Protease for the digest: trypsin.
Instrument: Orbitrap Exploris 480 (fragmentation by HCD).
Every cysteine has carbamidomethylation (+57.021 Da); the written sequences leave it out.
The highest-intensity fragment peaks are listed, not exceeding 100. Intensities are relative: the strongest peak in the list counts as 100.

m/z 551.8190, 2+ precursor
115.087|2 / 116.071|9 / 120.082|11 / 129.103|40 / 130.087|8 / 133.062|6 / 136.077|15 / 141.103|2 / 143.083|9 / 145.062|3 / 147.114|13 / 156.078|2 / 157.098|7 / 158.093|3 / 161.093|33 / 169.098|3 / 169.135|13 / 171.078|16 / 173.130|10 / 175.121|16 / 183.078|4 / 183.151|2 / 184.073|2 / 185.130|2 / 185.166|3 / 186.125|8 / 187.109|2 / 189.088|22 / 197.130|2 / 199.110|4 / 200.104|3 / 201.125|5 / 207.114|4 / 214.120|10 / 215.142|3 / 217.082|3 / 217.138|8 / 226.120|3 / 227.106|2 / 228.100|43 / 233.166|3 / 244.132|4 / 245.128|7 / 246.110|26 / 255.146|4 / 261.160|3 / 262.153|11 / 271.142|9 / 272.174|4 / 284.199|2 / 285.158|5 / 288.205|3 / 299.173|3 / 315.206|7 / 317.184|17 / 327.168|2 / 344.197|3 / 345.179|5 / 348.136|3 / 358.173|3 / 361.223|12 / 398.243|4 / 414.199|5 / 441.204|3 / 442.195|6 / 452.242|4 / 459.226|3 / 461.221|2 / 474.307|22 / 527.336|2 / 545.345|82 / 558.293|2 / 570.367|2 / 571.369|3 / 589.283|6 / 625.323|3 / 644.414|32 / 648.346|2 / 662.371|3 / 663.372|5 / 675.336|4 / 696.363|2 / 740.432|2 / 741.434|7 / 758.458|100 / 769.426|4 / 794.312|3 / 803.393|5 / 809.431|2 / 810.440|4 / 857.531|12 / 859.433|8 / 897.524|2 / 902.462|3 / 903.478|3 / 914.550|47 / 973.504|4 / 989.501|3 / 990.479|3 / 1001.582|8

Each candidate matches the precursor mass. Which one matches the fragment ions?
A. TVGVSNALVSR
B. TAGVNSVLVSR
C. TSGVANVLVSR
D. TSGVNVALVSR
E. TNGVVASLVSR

D; TSGVNVALVSR.

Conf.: 99%
What each peak is: y7 at 758.458, y5 at 545.345, y9 at 914.550, b3-H2O at 228.100, internal GV-CO at 129.103, a2 at 161.093, y6 at 644.414, b3 at 246.110, b2 at 189.088, y4 at 474.307, a4 at 317.184, b2-H2O at 171.078, y1 at 175.121, y3 at 361.223, y8 at 857.531, y2 at 262.153, internal VN at 214.120, internal GVN at 271.142, y10 at 1001.582, internal VN-CO at 186.125, y2-NH3 at 245.128, y7-NH3 at 741.434, internal GV at 157.098, b5-NH3 at 442.195, internal NVA at 285.158, b4 at 345.179, internal NVAL at 398.243, internal SGV at 244.132, y3-NH3 at 344.197, internal SGVN at 358.173, internal SG at 145.062, internal SGV-H2O at 226.120, y1-NH3 at 158.093, internal VS-H2O at 169.098, b5 at 459.226, b4-H2O at 327.168, internal VAL at 284.199, internal AL at 185.130, b6 at 558.293, y9-NH3 at 897.524, internal VS at 187.109, y5-H2O at 527.336